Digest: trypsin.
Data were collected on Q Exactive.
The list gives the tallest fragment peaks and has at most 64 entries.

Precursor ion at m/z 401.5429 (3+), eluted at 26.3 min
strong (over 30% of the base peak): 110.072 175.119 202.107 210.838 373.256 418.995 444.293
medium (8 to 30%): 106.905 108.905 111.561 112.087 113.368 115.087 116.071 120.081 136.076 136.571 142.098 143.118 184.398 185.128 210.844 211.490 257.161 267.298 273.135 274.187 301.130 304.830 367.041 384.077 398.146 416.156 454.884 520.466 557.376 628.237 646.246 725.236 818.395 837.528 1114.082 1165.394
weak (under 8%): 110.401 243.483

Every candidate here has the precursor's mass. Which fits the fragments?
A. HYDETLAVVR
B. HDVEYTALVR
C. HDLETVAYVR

A
Matched b and y ions: 8 for A, 2 for B and 2 for C.

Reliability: 99%
Assignments: y1 at 175.119, y2 at 274.187, y3 at 373.256, y4 at 444.293, y5 at 557.376, b2 at 301.130, b3 at 416.156, b5 at 646.246, y2-17 at 257.161, b3-18 at 398.146, b5-18 at 628.237, a2 at 273.135, int(LA) at 185.128, imm H at 110.072, imm R-17 at 112.087, imm Y at 136.076